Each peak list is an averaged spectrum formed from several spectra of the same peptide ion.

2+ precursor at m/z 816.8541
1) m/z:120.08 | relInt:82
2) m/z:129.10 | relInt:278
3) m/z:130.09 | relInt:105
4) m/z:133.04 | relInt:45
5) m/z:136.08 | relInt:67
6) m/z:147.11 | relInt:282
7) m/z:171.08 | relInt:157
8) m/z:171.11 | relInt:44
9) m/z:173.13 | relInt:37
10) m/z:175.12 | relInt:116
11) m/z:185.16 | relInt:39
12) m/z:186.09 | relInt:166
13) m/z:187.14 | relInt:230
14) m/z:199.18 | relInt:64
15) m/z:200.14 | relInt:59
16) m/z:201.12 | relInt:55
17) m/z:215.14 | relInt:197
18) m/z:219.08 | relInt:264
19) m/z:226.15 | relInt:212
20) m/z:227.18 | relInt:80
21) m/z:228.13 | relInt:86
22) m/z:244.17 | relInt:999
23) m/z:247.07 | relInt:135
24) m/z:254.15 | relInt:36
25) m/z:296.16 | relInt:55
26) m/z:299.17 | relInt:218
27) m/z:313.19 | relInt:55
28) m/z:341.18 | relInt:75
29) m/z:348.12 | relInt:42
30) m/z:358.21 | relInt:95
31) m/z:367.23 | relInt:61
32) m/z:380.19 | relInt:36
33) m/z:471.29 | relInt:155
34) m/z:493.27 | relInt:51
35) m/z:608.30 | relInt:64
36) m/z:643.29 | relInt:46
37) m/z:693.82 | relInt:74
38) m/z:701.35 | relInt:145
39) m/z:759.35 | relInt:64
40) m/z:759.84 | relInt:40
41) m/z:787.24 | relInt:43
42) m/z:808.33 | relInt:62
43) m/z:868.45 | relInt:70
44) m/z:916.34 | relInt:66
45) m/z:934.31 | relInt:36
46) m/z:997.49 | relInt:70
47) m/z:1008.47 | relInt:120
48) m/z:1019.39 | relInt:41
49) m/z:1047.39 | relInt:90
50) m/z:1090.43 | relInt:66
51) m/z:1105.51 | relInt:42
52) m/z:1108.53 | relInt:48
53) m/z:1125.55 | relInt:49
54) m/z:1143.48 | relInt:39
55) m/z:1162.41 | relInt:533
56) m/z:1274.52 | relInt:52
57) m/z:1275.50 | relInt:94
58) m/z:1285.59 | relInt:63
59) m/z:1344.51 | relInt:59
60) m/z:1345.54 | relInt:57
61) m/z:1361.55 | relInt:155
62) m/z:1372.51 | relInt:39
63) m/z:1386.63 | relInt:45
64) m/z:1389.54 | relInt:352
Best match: DMTC(cam)QEFIDLNPK with a sodium ion in place of a proton (+21.982 Da) (unlocalised)
How sure: 0.99
Other candidates: nothing close
Explained peaks: 120.08 F immonium | 129.10 y(1)-H2O | 130.09 y(1)-NH3 | 133.04 C(cam) immonium | 147.11 y(1) | 200.14 internal LN-CO | 219.08 a(2) | 226.15 y(2)-H2O | 228.13 internal LN | 244.17 y(2) | 247.07 b(2) | 341.18 y(3)-NH3 | 348.12 b(3) | 358.21 y(3) | 471.29 y(4) | 643.29 y(10)²⁺ | 693.82 y(11)²⁺ | 759.35 y(12)²⁺ | 787.24 b(6) | 808.33 parent-NH3²⁺ | 934.31 b(7) | 997.49 y(8) | 1019.39 a(8) | 1047.39 b(8) | 1108.53 y(9)-NH3 | 1125.55 y(9) | 1162.41 b(9) | 1275.50 b(10) | 1285.59 y(10) | 1361.55 a(11) | 1372.51 b(11)-NH3 | 1386.63 y(11) | 1389.54 b(11)

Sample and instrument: The sample is from Escherichia coli. The method of fragmentation was HCD.